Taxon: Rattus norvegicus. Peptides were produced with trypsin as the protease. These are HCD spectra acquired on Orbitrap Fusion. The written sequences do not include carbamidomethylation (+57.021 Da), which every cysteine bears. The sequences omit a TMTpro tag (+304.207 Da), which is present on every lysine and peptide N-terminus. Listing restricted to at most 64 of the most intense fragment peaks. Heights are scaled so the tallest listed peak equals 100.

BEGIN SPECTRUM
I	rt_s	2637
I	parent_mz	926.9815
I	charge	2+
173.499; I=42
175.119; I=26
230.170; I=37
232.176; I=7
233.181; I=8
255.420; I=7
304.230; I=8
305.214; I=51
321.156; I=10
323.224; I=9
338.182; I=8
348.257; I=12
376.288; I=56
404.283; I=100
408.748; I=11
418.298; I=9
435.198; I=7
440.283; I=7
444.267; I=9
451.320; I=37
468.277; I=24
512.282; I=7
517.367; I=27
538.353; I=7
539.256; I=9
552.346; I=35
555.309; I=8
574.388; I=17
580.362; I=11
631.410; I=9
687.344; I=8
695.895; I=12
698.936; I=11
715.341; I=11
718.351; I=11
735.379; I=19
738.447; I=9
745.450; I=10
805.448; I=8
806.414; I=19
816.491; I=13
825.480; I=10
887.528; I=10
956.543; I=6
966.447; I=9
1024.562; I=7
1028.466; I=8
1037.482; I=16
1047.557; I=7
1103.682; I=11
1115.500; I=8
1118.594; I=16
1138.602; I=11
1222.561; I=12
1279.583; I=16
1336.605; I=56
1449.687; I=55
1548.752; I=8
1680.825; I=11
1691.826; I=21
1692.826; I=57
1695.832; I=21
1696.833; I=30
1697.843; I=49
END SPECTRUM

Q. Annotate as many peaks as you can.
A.
y1+	175.119
whole tag	305.214
y2-NH3+	321.156
y2+	338.182
a1+	376.288
b1+	404.283
y3-NH3+	435.198
b2+	517.367
y4+	539.256
b3+	574.388
b4+	631.410
y6-NH3+	718.351
y6+	735.379
b6+	745.450
y7+	806.414
b7+	816.491
b8+	887.528
y8+	966.447
y9+	1037.482
b9+	1047.557
b10+	1118.594
y12+	1222.561
y13+	1279.583
y14+	1336.605
y15+	1449.687

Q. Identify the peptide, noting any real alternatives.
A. VLGGGGAACAPVSNYR (firm, 99%)

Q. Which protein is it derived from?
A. Phosphorylated adapter RNA export protein (Phax, Q63068), residues 34 to 49.